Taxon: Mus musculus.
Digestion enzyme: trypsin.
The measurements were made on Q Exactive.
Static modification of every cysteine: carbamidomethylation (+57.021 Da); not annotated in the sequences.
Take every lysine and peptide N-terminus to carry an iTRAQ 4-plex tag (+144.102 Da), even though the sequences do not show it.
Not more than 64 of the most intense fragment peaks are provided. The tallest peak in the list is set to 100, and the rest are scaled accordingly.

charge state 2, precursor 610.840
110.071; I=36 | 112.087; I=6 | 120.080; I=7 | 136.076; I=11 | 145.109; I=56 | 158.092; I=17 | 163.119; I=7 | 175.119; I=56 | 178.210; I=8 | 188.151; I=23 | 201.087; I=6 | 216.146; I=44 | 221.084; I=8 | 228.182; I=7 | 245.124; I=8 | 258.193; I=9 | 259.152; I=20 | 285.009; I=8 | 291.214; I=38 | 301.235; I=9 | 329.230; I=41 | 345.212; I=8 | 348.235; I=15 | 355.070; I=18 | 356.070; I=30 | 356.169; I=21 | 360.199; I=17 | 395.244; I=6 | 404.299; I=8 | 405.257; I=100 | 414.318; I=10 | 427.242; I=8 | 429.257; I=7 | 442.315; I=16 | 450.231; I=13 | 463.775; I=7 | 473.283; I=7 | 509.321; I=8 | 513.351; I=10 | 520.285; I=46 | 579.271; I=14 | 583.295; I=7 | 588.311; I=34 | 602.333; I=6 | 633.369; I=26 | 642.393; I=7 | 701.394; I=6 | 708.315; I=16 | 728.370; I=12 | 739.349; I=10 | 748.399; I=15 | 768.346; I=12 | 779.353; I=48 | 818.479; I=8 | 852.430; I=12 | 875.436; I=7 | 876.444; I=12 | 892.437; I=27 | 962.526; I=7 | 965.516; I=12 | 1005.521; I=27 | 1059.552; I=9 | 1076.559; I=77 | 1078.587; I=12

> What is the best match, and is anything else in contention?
{"SQLDIN(deam)NK": "95%"}

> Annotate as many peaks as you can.
405.26 → y2
145.11 → cleaved tag
520.29 → y3
291.21 → y1
588.31 → b4
633.37 → y4
360.20 → b2
748.40 → y5
473.28 → b3
701.39 → b5